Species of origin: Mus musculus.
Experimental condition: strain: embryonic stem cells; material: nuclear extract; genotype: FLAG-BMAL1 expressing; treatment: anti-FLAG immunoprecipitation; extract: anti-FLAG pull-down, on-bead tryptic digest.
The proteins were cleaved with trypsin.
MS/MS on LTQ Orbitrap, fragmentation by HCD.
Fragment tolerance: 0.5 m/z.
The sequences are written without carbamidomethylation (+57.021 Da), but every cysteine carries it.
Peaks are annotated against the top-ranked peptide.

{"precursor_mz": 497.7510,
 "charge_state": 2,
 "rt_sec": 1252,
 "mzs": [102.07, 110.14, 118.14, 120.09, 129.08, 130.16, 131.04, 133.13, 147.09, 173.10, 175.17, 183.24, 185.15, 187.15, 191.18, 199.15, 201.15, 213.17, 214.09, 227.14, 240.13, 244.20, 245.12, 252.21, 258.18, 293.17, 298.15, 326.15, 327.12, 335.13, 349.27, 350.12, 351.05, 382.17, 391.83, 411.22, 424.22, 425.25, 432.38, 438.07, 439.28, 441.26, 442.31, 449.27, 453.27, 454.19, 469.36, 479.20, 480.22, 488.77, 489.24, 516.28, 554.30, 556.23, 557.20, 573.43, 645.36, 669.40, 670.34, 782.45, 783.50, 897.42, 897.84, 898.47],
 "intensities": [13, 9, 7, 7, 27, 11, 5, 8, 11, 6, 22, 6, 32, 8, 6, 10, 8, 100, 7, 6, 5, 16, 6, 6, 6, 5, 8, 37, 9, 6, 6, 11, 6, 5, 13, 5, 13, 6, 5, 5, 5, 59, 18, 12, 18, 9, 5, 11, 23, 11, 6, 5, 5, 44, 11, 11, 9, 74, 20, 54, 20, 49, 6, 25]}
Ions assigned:
175.17: y1
441.26: y3
556.23: y4
669.40: y5
782.45: y6
391.83: y6++
897.42: y7
449.27: y7++
213.17: b2
326.15: b3
439.28: b4
554.30: b5
424.22: y3-NH3
185.15: a2
298.15: a3
488.77: parent-H2O++
110.14: H immonium
442.31: y3 13C
557.20: y4 13C
670.34: y5 13C
783.50: y6 13C
Putative peptide: PDILDHER
Confidence: 0.99
Other candidates: nothing close
Chemical formula: C42H67N13O15
Monoisotopic mass: 993.4880 Da
Error: -0.5 ppm
Explained intensity: 62%
Termini: one end was not made by the enzyme